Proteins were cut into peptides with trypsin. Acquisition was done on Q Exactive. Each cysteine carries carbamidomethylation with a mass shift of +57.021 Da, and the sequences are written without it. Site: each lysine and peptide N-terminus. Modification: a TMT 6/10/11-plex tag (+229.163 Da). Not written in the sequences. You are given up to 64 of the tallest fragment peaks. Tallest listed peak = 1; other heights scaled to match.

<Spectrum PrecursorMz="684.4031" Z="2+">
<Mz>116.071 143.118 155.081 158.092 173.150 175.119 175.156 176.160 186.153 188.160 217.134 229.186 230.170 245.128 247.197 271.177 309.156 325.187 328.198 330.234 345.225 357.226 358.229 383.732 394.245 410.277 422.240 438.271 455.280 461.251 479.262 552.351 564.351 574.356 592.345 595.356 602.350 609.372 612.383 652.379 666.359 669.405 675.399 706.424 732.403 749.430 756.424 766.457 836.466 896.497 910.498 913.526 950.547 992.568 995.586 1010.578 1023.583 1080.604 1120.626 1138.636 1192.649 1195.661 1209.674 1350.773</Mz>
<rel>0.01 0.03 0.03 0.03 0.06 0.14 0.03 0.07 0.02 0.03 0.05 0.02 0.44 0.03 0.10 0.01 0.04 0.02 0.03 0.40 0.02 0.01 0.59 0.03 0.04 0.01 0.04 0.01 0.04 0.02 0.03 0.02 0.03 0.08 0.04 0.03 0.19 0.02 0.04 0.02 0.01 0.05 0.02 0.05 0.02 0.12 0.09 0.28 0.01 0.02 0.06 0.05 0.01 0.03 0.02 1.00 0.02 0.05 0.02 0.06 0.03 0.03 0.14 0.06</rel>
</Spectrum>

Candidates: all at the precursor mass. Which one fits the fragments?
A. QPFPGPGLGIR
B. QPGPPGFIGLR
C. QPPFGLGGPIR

A, QPFPGPGLGIR.

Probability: 0.99
Ion assignments:
1010.578 → y(10)
358.229 → b(1)
230.170 → whole tag
330.234 → a(1)
766.457 → y(8)
602.350 → b(3)
175.119 → y(1)
749.430 → y(8)-NH3
756.424 → b(5)
574.356 → a(3)
910.498 → b(7)
1080.604 → b(9)
913.526 → y(9)
217.134 → internal PF-CO
669.405 → y(7)
422.240 → internal PGPGL
309.156 → internal PGPG
455.280 → b(2)
612.383 → y(6)
595.356 → y(6)-NH3
383.732 → y(8)++
158.092 → y(1)-NH3
328.198 → y(3)-NH3
245.128 → internal PF
155.081 → internal PG
479.262 → internal PGPGLG
675.399 → parent-H2O++
1023.583 → b(8)
345.225 → y(3)
995.586 → a(8)
325.187 → internal GPGL
652.379 → y(7)-NH3
896.497 → y(9)-NH3
271.177 → y(2)-NH3
438.271 → internal PGLGI